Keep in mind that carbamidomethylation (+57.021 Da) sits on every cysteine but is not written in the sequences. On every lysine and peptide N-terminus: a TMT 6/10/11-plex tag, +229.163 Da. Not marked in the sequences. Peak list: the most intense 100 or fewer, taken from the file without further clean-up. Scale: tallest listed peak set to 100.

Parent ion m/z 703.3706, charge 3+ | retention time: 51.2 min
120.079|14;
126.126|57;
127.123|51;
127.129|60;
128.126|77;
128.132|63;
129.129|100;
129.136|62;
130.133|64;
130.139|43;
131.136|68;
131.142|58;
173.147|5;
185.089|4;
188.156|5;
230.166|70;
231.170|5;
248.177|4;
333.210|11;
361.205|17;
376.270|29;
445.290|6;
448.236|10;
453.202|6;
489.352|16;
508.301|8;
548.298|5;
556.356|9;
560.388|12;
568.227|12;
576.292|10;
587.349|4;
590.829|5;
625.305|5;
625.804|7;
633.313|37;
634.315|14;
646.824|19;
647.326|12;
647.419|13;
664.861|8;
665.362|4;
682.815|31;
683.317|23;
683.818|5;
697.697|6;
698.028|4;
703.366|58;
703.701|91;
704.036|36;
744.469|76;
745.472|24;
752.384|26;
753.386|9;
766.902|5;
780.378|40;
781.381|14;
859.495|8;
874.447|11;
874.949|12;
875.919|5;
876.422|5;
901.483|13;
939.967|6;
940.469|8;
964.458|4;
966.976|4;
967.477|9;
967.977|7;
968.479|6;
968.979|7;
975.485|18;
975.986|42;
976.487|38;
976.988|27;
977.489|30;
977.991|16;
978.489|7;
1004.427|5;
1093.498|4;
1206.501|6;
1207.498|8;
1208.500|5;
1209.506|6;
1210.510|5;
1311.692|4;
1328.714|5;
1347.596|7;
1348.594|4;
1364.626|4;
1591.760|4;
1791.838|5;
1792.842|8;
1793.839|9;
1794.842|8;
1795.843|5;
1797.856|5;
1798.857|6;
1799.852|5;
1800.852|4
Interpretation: MSQGFPSERDPSALK
ID confidence: very strong
Mods: only the fixed ones
Molecular formula: C86[13C]8H152N22[15N]2O28S
Share of listed intensity explained: 78%
Bond coverage: 13 of 14
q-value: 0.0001
Protein: Eukaryotic translation initiation factor 4 gamma 3 (Eif4g3, Q80XI3)
Position in protein: 543-557
Matched peaks: 376.270 -> y1, 489.352 -> y2, 560.388 -> y3, 647.419 -> y4, 744.469 -> y5, 859.495 -> y6, 508.301 -> y7^2, 1328.714 -> y10, 664.861 -> y10^2, 766.902 -> y12^2, 874.447 -> y14^2, 361.205 -> b1, 448.236 -> b2, 576.292 -> b3, 633.313 -> b4, 780.378 -> b5, 964.458 -> b7, 1093.498 -> b8, 625.305 -> b9^2, 1364.626 -> b10, 682.815 -> b10^2, 1311.692 -> y10-NH3, 1347.596 -> b10-NH3, 333.210 -> a1, 548.298 -> a3, 752.384 -> a5, 697.697 -> prec-NH3^3, 703.366 -> prec^3, 185.089 -> int. PS, 120.079 -> imm(F), 230.166 -> tag ion, 126.126 -> reporter, 127.123 -> reporter, 127.129 -> reporter, 128.126 -> reporter, 128.132 -> reporter, 129.129 -> reporter, 129.136 -> reporter, 130.133 -> reporter, 130.139 -> reporter, 131.136 -> reporter, 131.142 -> reporter, 231.170 -> tag ion M+1, 625.804 -> b9^2 M+1, 634.315 -> b4 M+1, 665.362 -> y10^2 M+1, 683.317 -> b10^2 M+1, 683.818 -> b10^2 M+2, 698.028 -> prec-NH3^3 M+1, 703.701 -> prec^3 M+1, 704.036 -> prec^3 M+2, 745.472 -> y5 M+1, 753.386 -> a5 M+1, 781.381 -> b5 M+1, 874.949 -> y14^2 M+1, 1348.594 -> b10-NH3 M+1

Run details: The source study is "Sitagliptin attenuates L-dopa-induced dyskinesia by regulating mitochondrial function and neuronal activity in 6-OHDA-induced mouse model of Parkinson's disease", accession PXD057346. The sample was taken from Mus musculus. Sample conditions: run type: fraction series; material: striatum; mixed conditions: vehicle + L-dopa and sitagliptin + L-dopa; fraction: fraction 01. Digested with trypsin. The instrument in this experiment was Orbitrap Exploris 240; ions were fragmented by HCD.